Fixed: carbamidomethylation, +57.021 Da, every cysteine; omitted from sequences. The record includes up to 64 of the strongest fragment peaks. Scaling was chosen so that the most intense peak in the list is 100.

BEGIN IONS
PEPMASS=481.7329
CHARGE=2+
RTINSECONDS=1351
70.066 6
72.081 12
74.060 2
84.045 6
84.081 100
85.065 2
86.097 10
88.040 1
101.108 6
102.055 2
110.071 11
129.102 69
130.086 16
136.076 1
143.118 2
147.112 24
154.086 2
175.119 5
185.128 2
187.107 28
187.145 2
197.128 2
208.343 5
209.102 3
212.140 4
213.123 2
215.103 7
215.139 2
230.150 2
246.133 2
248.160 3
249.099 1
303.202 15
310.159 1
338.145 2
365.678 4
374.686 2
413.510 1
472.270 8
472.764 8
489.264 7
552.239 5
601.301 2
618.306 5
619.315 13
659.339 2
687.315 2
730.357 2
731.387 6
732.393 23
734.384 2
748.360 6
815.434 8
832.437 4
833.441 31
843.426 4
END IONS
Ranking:
1) DVEHAYTK (prob. 98%)
Modified residues: none
Theoretical neutral mass: 961.4505 Da
Bonds covered: 5 of 7
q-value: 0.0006
From protein: Dihydroxy-acid dehydratase (ilvD, A0A9R0U763)
Position in protein: 413-420
Residues whose order the peaks leave open: D1-V2, H4-A5
Fragment annotation: 72.081 V immonium, 74.060 T immonium, 84.045 E-H2O immonium, 84.081 K-NH3 immonium, 88.040 a_1, 101.108 K immonium, 102.055 E immonium, 110.071 H immonium, 129.102 y_1-H2O, 130.086 y_1-NH3, 136.076 Y immonium, 147.112 y_1, 187.107 a_2, 215.103 b_2, 230.150 y_2-H2O, 248.160 y_2, 310.159 y_5²⁺, 338.145 int EHA, 365.678 y_6-H2O²⁺, 374.686 y_6²⁺, 552.239 b_5, 601.301 y_5-H2O, 619.315 y_5, 730.357 y_6-H2O, 748.360 y_6
Another precursor seems to contribute: KTLEADGVK (2+, m/z 480.77): 303.202 y_3, 489.264 y_5, 618.306 y_6, 731.387 y_7, 832.437 y_8

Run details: Origin (species): Amycolatopsis mediterranei S699. Conditions of this sample: material: cells. Proteins were proteolysed with trypsin. Instrument = Q Exactive.